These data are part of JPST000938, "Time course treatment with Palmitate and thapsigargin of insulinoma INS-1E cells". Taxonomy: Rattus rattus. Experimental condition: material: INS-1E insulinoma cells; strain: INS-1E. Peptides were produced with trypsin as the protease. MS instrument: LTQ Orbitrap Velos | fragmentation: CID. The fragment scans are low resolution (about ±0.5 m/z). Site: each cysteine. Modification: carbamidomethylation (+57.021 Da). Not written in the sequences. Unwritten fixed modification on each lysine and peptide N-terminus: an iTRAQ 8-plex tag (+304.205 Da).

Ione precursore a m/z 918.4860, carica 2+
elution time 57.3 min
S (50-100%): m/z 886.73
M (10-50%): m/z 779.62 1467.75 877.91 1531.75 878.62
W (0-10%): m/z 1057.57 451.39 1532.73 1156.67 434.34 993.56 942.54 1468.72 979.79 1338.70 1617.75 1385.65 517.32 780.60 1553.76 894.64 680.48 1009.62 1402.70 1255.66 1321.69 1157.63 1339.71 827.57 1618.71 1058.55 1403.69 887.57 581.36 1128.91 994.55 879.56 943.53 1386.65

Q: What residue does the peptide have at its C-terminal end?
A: Lysine, symbol K.

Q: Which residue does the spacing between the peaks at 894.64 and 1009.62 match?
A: The residue matching the gap of 114.98 is aspartate (D), residue mass 115.03.

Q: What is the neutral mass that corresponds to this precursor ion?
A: The calculation (m/z − 1.00728) × 2 returns 1834.957 Da.

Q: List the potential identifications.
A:
1) EM[Oxidation]VFDDTNLK: 0.99

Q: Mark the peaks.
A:
- y1, 451.39
- b2, 581.36
- b3, 680.48
- y4, 779.62
- y4 iso1, 780.60
- b4, 827.57
- y5, 894.64
- b5, 942.54
- b5 iso1, 943.53
- y6, 1009.62
- b6, 1057.57
- b6 iso1, 1058.55
- y7, 1156.67
- y7 iso1, 1157.63
- b8-NH3, 1255.66
- b9, 1385.65
- b9 iso1, 1386.65
- y9, 1402.70
- y9 iso1, 1403.69